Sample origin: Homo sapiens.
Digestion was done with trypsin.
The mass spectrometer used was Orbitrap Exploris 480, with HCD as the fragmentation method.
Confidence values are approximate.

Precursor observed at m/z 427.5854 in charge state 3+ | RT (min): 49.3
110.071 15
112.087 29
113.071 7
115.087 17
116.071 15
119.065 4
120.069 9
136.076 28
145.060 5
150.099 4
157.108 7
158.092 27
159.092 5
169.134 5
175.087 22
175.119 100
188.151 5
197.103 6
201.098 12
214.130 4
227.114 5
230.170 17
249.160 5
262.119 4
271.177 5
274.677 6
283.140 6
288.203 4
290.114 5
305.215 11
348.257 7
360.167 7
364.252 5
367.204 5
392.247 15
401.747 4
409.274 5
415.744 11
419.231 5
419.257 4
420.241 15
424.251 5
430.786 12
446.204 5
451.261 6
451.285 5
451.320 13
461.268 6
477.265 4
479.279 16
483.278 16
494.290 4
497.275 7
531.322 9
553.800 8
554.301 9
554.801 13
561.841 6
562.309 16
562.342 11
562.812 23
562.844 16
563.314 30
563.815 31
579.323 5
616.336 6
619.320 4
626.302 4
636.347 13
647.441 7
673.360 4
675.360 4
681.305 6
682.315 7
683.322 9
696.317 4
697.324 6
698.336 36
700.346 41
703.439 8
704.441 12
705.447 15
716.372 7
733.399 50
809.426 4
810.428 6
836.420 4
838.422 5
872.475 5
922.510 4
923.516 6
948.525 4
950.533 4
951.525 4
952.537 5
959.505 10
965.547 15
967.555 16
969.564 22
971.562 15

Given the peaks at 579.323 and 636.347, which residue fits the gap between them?
Gap 57.024: glycine (G), residue mass 57.021.

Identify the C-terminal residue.
Arginine (R).

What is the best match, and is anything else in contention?
(tmtpro)-SRPGQYIR
Assignment confidence: 99%
Could also be: none found

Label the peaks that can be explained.
  175.119 y1
  288.203 y2
  451.261 y3
  579.323 y4
  636.347 y5
  733.399 y6
  367.204 y6++
  392.247 b1
  274.677 b2++
  415.744 b5++
  497.275 b6++
  157.108 y1-H2O
  158.092 y1-NH3
  271.177 y2-NH3
  619.320 y5-NH3
  716.372 y6-NH3
  872.475 y7-NH3
  531.322 b2-NH3
  364.252 a1
  283.140 internal-PGQ
  446.204 internal-PGQY
  112.087 Imm-R-NH3
  136.076 Imm-Y
  305.215 cleaved tag

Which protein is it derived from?
Na(+)/H(+) exchange regulatory cofactor NHE-RF2 (NHERF2, Q15599), residues 170 to 177.